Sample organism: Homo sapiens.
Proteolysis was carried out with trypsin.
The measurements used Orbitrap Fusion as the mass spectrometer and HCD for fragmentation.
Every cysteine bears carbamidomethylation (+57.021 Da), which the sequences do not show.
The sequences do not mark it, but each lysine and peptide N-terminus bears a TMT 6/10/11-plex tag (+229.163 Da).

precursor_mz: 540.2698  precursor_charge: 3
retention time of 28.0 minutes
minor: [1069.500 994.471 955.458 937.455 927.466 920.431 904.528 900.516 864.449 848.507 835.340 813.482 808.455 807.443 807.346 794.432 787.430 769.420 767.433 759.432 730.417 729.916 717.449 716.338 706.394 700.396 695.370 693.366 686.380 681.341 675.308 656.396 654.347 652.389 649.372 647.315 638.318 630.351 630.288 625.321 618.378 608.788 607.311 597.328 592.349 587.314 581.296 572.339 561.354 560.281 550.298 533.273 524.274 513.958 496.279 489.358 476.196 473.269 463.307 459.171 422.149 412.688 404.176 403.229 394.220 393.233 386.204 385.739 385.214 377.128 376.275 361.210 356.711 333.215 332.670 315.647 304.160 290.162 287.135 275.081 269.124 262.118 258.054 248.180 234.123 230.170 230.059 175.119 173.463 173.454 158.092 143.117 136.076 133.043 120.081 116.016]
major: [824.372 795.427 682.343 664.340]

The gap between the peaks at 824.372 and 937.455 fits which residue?
The peaks are 113.083 apart, matching leucine or isoleucine (L/I) with residue mass 113.084.

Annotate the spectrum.
175.119 is y1 | 304.160 is y2 | 403.229 is y3 | 550.298 is y4 | 664.340 is y5 | 824.372 is y6 | 412.688 is y6²⁺ | 937.455 is y7 | 994.471 is y8 | 361.210 is b1 | 524.274 is b2 | 625.321 is b3 | 682.343 is b4 | 795.427 is b5 | 955.458 is b6 | 1069.500 is b7 | 158.092 is y1-NH3 | 287.135 is y2-NH3 | 386.204 is y3-NH3 | 533.273 is y4-NH3 | 647.315 is y5-NH3 | 807.346 is y6-NH3 | 404.176 is y6-NH3²⁺ | 920.431 is y7-NH3 | 607.311 is b3-H2O | 333.215 is a1 | 496.279 is a2 | 597.328 is a3 | 654.347 is a4 | 767.433 is a5 | 927.466 is a6 | 234.123 is internal NF-CO | 262.118 is internal NF | 275.081 is internal CN | 422.149 is internal CNF | 120.081 is imm. F | 133.043 is imm. C(cam) | 136.076 is imm. Y | 230.170 is whole tag

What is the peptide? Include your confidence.
- MYTGLCNFVER (confident)
Looks chimeric with: GWNILTNSEK (3+), giving 376.275 is y1 | 473.269 is b2 | 587.314 is b3 | 592.349 is y3 | 700.396 is b4 | 706.394 is y4 | 807.443 is y5 | 813.482 is b5